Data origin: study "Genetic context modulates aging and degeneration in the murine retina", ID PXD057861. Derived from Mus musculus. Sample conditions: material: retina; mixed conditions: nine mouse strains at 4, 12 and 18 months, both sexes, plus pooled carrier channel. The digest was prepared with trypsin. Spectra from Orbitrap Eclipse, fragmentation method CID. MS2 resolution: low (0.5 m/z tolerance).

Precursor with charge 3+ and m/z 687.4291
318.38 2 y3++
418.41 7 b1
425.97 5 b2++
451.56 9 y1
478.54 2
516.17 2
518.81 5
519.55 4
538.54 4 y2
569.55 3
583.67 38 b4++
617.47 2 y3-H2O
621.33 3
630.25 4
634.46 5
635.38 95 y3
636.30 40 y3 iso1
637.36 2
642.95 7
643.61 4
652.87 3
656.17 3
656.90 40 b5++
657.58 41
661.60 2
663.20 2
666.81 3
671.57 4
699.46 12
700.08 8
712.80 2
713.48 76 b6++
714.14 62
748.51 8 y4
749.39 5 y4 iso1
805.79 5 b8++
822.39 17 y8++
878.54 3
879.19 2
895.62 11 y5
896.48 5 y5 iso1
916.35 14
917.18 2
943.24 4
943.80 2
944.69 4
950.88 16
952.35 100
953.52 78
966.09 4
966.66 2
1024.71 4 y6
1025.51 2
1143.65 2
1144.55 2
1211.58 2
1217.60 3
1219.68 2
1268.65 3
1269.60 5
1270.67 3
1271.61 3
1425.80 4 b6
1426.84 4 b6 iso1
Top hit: (tmtpro)-IK(tmtpro)WEFIPSK(tmtpro) - almost certain
Mods: a TMTpro tag on the N-terminus, a TMTpro tag on K2 and a TMTpro tag on K9
Elemental formula: C81[13C]21H161N15[15N]6O22
Monoisotopic mass: 2059.2652 Da
Error: +0.1 ppm
Share of listed intensity explained: 46%
Backbone bonds with an ion: 8 of 8
Protein match: V-type proton ATPase catalytic subunit A (Atp6v1a, P50516)
Species: Mus musculus